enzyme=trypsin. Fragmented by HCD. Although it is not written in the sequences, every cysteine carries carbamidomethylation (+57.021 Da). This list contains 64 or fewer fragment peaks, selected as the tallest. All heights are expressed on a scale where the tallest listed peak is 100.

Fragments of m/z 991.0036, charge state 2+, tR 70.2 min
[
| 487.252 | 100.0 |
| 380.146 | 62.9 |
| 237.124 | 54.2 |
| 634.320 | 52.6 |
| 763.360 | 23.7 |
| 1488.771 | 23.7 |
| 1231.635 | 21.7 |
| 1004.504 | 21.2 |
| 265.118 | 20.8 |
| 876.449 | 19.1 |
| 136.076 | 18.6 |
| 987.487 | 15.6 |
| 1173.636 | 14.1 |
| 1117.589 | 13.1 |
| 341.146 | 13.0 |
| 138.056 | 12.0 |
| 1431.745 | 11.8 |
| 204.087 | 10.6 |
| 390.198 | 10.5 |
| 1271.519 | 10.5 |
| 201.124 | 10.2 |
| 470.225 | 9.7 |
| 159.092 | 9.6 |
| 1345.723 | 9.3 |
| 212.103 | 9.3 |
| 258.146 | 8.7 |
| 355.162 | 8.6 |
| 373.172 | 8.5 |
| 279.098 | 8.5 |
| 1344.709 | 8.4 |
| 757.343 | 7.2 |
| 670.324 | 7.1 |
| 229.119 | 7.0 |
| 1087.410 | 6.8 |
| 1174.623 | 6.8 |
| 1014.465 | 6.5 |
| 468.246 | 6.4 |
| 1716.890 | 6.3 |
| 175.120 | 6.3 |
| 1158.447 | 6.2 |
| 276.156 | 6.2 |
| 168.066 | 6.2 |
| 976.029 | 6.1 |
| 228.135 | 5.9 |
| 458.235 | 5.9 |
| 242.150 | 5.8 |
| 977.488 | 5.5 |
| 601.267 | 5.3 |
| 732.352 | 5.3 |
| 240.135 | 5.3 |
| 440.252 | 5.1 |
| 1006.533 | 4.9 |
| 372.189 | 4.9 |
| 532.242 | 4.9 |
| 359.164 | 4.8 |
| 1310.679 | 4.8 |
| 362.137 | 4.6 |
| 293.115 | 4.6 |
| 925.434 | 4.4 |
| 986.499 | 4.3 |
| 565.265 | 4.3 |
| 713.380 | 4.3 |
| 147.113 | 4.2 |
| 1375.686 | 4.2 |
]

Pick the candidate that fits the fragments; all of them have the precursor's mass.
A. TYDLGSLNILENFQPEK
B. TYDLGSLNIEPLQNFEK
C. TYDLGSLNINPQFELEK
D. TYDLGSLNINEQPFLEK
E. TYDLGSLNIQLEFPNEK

Choice E (TYDLGSLNIQLEFPNEK). Per candidate, the matched b and y ions number 12 for A, 12 for B, 12 for C, 12 for D and 17 for E.

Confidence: almost certain, 99%
Peaks accounted for:
immonium Y: 136.076
y1: 147.113
int(SL): 201.124
int(PN): 212.103
int(LN): 228.135
int(DL): 229.119
a2: 237.124
int(IQ): 242.150
y2-18: 258.146
b2: 265.118
y2: 276.156
int(YD): 279.098
int(PNE): 341.146
b3-18: 362.137
y3-18: 372.189
y3-17: 373.172
b3: 380.146
y3: 390.198
y4-17: 470.225
y4: 487.252
b5-18: 532.242
y5: 634.320
b7-18: 732.352
y6: 763.360
y7: 876.449
b9: 977.488
y8-18: 986.499
y8-17: 987.487
y8: 1004.504
y9: 1117.589
y10: 1231.635
y11: 1344.709
y11 iso1: 1345.723
y12: 1431.745
y13: 1488.771
y15: 1716.890